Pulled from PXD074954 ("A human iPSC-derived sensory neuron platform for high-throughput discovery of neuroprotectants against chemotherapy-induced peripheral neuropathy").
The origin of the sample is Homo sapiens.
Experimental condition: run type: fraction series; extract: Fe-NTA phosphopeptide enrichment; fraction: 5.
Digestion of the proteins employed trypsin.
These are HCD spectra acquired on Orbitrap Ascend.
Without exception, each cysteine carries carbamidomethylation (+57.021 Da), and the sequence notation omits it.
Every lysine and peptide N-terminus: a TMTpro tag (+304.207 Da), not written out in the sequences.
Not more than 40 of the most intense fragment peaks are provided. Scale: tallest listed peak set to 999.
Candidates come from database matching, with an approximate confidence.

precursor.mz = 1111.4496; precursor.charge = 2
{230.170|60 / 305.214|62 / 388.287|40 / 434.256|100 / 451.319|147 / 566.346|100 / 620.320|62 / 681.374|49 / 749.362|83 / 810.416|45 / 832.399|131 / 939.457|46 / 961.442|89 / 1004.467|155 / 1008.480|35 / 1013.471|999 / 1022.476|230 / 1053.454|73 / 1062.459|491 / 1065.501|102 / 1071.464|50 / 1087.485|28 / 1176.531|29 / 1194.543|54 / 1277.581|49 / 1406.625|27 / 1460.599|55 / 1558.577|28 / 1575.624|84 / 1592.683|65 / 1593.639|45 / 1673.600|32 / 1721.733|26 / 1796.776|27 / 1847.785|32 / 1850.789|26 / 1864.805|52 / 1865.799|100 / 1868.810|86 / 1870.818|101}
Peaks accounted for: {"305.214": "cleaved tag", "434.256": "b1", "451.319": "y1", "566.346": "y2", "620.320": "b3", "681.374": "y3", "749.362": "b4", "810.416": "y4", "832.399": "b5-H3PO4", "939.457": "y5", "961.442": "b6-H3PO4", "1008.480": "y6-H3PO4", "1062.459": "p-H3PO4++", "1065.501": "y7-H3PO4", "1194.543": "y8-H3PO4", "1558.577": "b11-H3PO4", "1673.600": "b12-H3PO4"}
ID: EGEET[+79.9663]EGS[+79.9663]EEDDK
Confidence in the match: near certain
Molecular formula: C71[13C]14H136N16[15N]4O44P2
Error: +0.0 ppm
Backbone bonds with an ion: 8 of 12
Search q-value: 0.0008
Protein match: Nuclear autoantigenic sperm protein (NASP, P49321)
Residues: 473-485
Organism: Homo sapiens